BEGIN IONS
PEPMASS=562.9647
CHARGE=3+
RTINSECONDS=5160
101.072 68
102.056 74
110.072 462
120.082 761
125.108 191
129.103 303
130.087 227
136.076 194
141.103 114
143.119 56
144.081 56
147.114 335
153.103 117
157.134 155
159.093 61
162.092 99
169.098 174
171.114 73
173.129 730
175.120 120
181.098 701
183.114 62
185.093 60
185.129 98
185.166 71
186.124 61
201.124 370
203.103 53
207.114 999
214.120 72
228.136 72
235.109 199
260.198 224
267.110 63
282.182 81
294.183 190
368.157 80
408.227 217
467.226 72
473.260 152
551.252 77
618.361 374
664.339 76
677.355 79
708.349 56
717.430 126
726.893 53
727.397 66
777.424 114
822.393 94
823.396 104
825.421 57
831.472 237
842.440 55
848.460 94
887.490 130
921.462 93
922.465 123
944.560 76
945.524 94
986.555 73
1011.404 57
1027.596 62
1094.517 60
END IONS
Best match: SFVTEHVGDNIEVLK
Chance of being right: 90%
Monoisotopic mass: 1685.8625 Da
Bond coverage: 6 of 14
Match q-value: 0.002
Source protein: DnaJ homolog 1, mitochondrial (MDJ1, A0A1D8PNQ8)
Protein positions: 175-189
Taxon: Candida albicans
Precursor neutral mass: 1685.872 Da
Peak labels: 147.114 [y1]; 260.198 [y2]; 887.490 [y8]; 986.555 [y9]; 677.355 [y12++]; 726.893 [y13++]; 235.109 [b2]; 129.103 [y1-H2O]; 130.087 [y1-NH3]; 207.114 [a2]; 368.157 [int. TEH]; 467.226 [int. VTEH]; 102.056 [immonium E]; 110.072 [immonium H]; 120.082 [immonium F]; 727.397 [y13++ iso1]

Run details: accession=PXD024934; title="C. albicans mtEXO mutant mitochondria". Material from Candida albicans was analysed. Experimental condition: material: isolated mitochondria; extract: FASP trypsin digest. Digestion enzyme: trypsin. Precursors were fragmented using HCD; instrument: LTQ Orbitrap Elite.